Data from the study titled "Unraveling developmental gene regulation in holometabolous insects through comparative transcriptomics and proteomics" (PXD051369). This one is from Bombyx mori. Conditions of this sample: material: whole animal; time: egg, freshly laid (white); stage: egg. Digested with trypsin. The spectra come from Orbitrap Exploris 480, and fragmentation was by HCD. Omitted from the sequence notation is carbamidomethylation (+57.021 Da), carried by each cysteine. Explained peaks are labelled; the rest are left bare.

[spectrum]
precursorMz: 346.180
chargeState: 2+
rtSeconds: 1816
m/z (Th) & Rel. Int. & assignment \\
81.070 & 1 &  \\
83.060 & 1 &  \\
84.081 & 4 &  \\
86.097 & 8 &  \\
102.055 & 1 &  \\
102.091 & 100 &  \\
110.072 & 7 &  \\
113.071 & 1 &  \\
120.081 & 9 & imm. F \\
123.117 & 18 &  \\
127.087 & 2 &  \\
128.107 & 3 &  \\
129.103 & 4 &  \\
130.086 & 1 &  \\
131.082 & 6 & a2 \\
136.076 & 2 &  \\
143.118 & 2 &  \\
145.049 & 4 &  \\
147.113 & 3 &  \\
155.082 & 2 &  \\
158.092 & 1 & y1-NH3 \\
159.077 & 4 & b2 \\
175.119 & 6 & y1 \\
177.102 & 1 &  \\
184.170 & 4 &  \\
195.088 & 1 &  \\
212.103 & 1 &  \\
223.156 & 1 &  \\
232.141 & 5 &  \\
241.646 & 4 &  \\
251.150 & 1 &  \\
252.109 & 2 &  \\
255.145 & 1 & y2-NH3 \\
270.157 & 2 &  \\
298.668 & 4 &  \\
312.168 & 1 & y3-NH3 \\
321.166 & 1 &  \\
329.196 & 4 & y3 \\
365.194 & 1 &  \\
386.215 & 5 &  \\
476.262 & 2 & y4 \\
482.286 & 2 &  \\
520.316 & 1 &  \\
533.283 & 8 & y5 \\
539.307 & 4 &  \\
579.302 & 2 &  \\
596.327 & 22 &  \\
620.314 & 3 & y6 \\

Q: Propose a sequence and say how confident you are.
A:
#1 ASGFGPR 99%

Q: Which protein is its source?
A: Ecdysteroid 22-phosphate (eck, Q0PCR8), residues 131 to 137.

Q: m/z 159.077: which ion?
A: m/z 159.077 is identified as b2, representing the first 2 residues (AS), charge 1+.